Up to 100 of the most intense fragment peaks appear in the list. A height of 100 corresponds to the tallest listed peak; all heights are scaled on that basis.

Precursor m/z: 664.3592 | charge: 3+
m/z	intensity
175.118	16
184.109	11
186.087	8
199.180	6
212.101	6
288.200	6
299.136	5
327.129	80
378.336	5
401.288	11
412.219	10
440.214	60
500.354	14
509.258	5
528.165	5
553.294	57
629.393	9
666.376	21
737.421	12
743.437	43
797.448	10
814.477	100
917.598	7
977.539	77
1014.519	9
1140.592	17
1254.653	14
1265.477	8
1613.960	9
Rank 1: [Delta:H(2)C(2)]-NADLILANYYANEVLLR - fairly confident, 85%
PTMs: an acetaldehyde adduct on the N-terminus | Mass error: +1.7 ppm | Intensity explained: 93% | Cleavages seen: 15 of 16 | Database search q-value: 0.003 | Taxon: Sordaria macrospora | Order not fixed by the main ion series: N1-A2
Peak labels: 175.118 y1; 288.200 y2; 401.288 y3; 500.354 y4; 629.393 y5; 743.437 y6; 814.477 y7; 977.539 y8; 1140.592 y9; 1254.653 y10; 212.101 b2; 327.129 b3; 440.214 b4; 553.294 b5; 666.376 b6; 737.421 b7; 1014.519 b9; 797.448 y7-NH3; 184.109 a2; 299.136 a3; 412.219 a4; 186.087 internal AN

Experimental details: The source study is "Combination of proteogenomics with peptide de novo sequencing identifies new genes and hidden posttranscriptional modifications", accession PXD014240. The biological material was derived from Sordaria macrospora. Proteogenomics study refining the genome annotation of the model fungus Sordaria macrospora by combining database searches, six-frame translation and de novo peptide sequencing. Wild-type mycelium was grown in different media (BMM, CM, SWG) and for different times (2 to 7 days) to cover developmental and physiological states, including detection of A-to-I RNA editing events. The digest was prepared with trypsin.